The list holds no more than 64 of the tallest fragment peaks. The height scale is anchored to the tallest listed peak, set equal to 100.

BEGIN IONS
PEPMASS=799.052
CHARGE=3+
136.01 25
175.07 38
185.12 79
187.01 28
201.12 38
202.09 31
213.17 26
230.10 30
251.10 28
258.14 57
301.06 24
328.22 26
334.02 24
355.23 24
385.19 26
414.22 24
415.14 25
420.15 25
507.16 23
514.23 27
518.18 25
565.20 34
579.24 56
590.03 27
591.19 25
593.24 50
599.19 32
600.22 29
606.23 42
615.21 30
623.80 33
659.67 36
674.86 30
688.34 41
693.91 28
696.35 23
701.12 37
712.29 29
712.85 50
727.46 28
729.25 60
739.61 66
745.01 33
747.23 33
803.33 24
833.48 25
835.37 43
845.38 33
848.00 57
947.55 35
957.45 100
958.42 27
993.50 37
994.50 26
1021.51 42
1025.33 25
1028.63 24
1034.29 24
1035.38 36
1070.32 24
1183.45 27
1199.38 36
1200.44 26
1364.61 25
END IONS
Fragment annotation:
- 599.19: y5
- 514.23: y9++
- 1199.38: y11
- 1034.29: y19++
- 213.17: b2
- 328.22: b3
- 590.03: b11-H2O++
- 185.12: a2
- 136.01: immonium Y
- 1200.44: y11 isotope
Top hit: LVDPTSGHIYIDGEDIAHADEK, probability 60%

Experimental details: Sample organism: Trichodesmium erythraeum IMS101. Sample conditions: strain: IMS101. The digesting enzyme was trypsin. Mass spectrometer used: Orbitrap Fusion. The fragment scans are low resolution (about ±0.5 m/z).